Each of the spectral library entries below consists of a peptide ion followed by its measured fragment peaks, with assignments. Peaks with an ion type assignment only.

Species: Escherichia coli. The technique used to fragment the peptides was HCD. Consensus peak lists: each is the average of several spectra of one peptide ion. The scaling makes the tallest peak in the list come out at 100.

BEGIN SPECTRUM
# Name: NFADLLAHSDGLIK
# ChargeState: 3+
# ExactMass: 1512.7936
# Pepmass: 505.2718
 mass/charge       Height        label
======================================
      110.07           30   immonium H
      120.08          100   immonium F
      129.10           29     y(1)-H2O
      130.09           33     y(1)-NH3
      147.11           48         y(1)
      187.07            6  internal AD
      201.12           15 internal DL-CO
      209.10            7  internal AH
      229.12           16  internal DL
      234.12           91         a(2)
      245.09           14     b(2)-NH3
      260.20           16         y(2)
      262.12           15         b(2)
      300.16           25 internal ADL
      334.14            7 internal FAD
      342.20            8 internal DLL
      385.21           24      y(7) 2+
      420.73           24      y(8) 2+
      430.30           16         y(4)
      477.27           25      y(9) 2+
      533.82           16     y(10) 2+
      545.33            7         y(5)
      591.33           24     y(11) 2+
      626.85           19     y(12) 2+
      632.36           35         y(6)
      769.42           35         y(7)
      840.46           37         y(8)
      953.55           11         y(9)
END SPECTRUM
Confidence: near certain, 99%

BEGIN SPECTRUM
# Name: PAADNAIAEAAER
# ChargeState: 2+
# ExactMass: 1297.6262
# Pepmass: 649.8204
 mass/charge       Height        label
======================================
      141.10           49         a(2)
      169.10           62         b(2)
      175.12           34         y(1)
      240.13           28         b(3)
      304.16            9         y(2)
      337.15            9     b(4)-H2O
      355.16           46         b(4)
      446.23           20         y(4)
      452.17           19     b(5)-NH3
      512.25            9         a(6)
      523.21           23     b(6)-NH3
      540.24           26         b(6)
      575.27           22         y(5)
      646.31          100         y(6)
      759.39           82         y(7)
      830.43           37         y(8)
      944.47           71         y(9)
     1059.49           40        y(10)
     1130.53           87        y(11)
     1201.57           39        y(12)
END SPECTRUM
Confidence: near certain, 99%

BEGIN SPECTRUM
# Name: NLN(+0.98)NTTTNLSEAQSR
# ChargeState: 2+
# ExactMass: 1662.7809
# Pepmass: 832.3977
 mass/charge       Height        label
======================================
      175.12           31         y(1)
      200.14          100         a(2)
      202.08           14 internal N(+0.98)N-CO
      211.11            5     b(2)-NH3
      228.13           22         b(2)
      230.08           14 internal N(+0.98)N
      262.15           17         y(2)
      313.11            6 internal N(+0.98)NT-H2O
      325.15            4     b(3)-H2O
      329.18            5 internal TNL
      331.12            8 internal N(+0.98)NT
      343.16            5         b(3)
      390.21           12         y(3)
      440.18            3     b(4)-NH3
      457.20            6         b(4)
      461.25           28         y(4)
      541.23            3     b(5)-NH3
      558.25            4         b(5)
      590.29           15         y(5)
      591.30            6     y(5) 13C
      677.32           59         y(6)
      743.33            3     b(7)-NH3
      775.38            4     y(14) 2+
      790.41           24         y(7)
      823.88            3 precursor-NH3 2+
      887.43            4     y(8)-NH3
      904.45           33         y(8)
      988.48            4     y(9)-NH3
     1005.50           41         y(9)
     1106.55           35        y(10)
     1207.59           35        y(11)
     1321.63            9        y(12)
     1418.65            4    y(13)-H2O
     1419.64            9    y(13)-NH3
     1436.66           35        y(13)
END SPECTRUM
Confidence: near certain, 98%